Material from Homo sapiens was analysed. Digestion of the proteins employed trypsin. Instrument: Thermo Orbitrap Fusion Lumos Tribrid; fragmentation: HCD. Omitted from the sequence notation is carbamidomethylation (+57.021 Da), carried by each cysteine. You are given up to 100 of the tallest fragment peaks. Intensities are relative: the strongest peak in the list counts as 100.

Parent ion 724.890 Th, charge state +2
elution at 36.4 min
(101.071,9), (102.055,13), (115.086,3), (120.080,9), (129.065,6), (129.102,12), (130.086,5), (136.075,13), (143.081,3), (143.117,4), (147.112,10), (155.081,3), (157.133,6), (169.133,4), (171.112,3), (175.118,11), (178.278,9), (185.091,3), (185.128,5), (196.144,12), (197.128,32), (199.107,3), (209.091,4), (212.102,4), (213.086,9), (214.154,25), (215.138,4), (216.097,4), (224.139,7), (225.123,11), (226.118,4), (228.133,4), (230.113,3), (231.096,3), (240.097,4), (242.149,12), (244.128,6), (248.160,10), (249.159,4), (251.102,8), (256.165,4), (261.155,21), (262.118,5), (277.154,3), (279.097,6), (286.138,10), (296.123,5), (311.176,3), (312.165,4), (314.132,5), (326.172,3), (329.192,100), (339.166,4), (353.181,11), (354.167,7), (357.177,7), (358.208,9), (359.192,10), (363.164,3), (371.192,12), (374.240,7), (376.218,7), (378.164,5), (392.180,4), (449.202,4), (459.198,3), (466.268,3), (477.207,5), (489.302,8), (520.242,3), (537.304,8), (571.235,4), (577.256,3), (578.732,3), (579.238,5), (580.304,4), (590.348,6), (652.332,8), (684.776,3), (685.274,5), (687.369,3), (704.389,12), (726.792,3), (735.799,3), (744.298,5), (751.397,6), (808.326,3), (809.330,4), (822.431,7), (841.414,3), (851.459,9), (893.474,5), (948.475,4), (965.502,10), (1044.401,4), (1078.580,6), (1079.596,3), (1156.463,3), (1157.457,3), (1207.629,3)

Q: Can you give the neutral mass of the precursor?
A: 1447.765 Da, obtained as 2 × (m/z − 1.00728).

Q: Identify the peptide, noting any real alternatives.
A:
* QLEINFNTLQTK (confident, 99%)

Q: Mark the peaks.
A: 101.071 = a1; 102.055 = immonium E; 120.080 = immonium F; 129.102 = y1-H2O; 130.086 = y1-NH3; 147.112 = y1; 214.154 = a2; 224.139 = b2-H2O; 225.123 = b2-NH3; 242.149 = b2; 248.160 = y2; 339.166 = internal EIN-H2O; 353.181 = b3-H2O; 354.167 = b3-NH3; 357.177 = internal EIN; 358.208 = y3-H2O; 359.192 = y3-NH3; 363.164 = internal FNT; 371.192 = b3; 376.218 = y3; 466.268 = b4-H2O; 477.207 = internal NFNT; 489.302 = y4; 580.304 = b5-H2O; 590.348 = y5; 687.369 = y6-NH3; 704.389 = y6; 841.414 = b7-H2O; 851.459 = y7; 948.475 = y8-NH3; 965.502 = y8; 1078.580 = y9; 1207.629 = y10

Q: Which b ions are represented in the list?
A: b2 and b3.

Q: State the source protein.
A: Alpha-actinin-1 (ACTN1, P12814), residues 333 to 344; number of other genes with the same peptide: 3.

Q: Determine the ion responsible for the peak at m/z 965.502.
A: The ion y8 gives the peak at m/z 965.502; it corresponds to the last 8 residues (NFNTLQTK), charge 1+.

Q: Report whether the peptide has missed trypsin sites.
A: Missed cleavages: none.